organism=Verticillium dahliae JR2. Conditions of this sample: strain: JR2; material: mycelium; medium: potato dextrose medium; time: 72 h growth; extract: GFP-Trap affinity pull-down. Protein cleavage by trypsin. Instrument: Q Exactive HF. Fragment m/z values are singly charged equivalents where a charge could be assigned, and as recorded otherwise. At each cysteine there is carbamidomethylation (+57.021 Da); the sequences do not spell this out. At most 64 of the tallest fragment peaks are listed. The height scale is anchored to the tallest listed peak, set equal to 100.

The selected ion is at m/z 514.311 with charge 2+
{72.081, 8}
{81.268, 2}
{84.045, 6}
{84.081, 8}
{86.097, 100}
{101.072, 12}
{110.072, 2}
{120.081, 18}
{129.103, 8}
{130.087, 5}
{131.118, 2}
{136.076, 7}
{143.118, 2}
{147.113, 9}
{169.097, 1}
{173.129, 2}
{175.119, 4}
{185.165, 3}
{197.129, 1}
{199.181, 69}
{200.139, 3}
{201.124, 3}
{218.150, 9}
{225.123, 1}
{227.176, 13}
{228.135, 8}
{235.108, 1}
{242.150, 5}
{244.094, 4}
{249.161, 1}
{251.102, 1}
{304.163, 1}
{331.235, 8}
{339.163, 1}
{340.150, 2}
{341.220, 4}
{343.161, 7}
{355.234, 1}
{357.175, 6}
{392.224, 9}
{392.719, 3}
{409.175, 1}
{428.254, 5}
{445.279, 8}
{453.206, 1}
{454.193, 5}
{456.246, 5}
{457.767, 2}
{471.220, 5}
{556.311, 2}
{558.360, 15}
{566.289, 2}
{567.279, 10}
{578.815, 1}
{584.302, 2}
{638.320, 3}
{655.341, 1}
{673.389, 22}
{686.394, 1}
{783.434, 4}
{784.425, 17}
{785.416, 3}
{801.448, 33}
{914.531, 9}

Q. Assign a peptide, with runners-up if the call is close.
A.
#1 LLQDLNLAK 99%

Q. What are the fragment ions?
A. 84.045 = Q-NH3 immonium, 84.081 = K-NH3 immonium, 86.097 = L/I immonium, 101.072 = Q immonium, 129.103 = y1-H2O, 130.087 = y1-NH3, 147.113 = y1, 199.181 = a2, 200.139 = y2-H2O, 201.124 = y2-NH3, 218.150 = y2, 227.176 = b2, 228.135 = internal LN, 242.150 = internal LQ, 244.094 = internal QD, 331.235 = y3, 341.220 = internal LNL, 343.161 = internal DLN, 355.234 = b3, 357.175 = internal LQD, 392.224 = y7-H2O++, 428.254 = y4-NH3, 445.279 = y4, 456.246 = internal DLNL, 457.767 = y8++, 471.220 = internal QDLN, 558.360 = y5, 673.389 = y6, 783.434 = y7-H2O, 784.425 = y7-NH3, 801.448 = y7, 914.531 = y8

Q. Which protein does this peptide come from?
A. hydroxyacylglutathione hydrolase (VDGE_01443, A0A444RV50), residues 102 to 110 (not unique: other genes encoding it, 1).

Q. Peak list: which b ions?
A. b2 and b3.